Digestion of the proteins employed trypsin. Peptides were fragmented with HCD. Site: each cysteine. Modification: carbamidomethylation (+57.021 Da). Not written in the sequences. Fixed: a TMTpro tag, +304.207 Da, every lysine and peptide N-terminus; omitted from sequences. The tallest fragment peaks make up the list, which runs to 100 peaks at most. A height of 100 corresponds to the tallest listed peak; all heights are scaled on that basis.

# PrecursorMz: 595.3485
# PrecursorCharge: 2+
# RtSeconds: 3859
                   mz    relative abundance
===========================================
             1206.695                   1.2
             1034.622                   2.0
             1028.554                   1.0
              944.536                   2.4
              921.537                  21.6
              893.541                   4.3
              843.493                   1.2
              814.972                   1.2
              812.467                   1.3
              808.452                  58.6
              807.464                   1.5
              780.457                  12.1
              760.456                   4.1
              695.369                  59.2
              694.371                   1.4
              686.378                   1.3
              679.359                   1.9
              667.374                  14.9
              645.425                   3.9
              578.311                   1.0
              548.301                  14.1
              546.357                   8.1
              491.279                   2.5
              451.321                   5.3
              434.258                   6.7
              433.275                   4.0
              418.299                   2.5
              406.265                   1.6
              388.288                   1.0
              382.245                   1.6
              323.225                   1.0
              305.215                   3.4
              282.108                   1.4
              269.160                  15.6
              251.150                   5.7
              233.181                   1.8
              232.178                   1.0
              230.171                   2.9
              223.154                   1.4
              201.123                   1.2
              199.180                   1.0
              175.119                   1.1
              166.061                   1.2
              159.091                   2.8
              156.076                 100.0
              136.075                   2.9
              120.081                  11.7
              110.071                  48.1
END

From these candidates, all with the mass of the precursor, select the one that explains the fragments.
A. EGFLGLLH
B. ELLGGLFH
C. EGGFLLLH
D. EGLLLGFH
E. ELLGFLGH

C. The number of matched b and y ions is 8 for A, 3 for B, 10 for C, 4 for D and 3 for E.

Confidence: very strong
What each peak is: 156.076 = y1, 269.160 = y2, 382.245 = y3, 434.258 = b1, 491.279 = b2, 548.301 = b3, 695.369 = b4, 808.452 = b5, 921.537 = b6, 1034.622 = b7, 251.150 = y2-H2O, 406.265 = a1, 667.374 = a4, 780.457 = a5, 893.541 = a6, 110.071 = immonium H, 120.081 = immonium F, 305.215 = intact tag